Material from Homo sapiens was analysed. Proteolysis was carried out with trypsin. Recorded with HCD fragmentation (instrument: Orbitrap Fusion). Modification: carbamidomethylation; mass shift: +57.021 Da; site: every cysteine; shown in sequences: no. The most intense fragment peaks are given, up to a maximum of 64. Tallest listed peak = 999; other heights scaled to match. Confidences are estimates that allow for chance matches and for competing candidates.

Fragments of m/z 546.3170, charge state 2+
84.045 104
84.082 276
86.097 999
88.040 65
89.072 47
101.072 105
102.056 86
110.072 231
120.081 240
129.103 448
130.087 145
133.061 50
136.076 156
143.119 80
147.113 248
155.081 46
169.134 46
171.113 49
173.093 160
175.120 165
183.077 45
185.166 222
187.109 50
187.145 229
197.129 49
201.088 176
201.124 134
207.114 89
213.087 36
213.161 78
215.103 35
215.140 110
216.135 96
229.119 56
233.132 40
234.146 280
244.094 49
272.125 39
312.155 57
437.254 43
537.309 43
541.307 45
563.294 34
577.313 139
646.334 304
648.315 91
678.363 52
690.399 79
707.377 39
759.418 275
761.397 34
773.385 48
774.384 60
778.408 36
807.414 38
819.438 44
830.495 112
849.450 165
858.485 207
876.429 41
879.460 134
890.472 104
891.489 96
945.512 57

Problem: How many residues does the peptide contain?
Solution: Residues: 9.

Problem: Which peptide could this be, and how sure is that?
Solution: RFNIDLVSK
Probability: 98%

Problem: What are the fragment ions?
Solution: 147.113 (y1 +K) | 234.146 (y2 +S) | 646.334 (b5) | 759.418 (b6 +L) | 858.485 (b7 +V) | 945.512 (b8 +S) | 129.103 (y1-H2O) | 130.087 (y1-NH3) | 216.135 (y2-H2O) | 215.140 (y4-NH3 2+) | 830.495 (a7) | 537.309 (prec-H2O 2+) | 84.082 (imm K-NH3) | 86.097 (imm L/I) | 88.040 (imm D) | 120.081 (imm F)
Probable co-eluting peptide: AEAELGTFPR (2+, m/z 545.78): 175.120 (y1) | 201.088 (b2) | 272.125 (b3) | 577.313 (y5) | 690.399 (y6) | 819.438 (y7) | 890.472 (y8)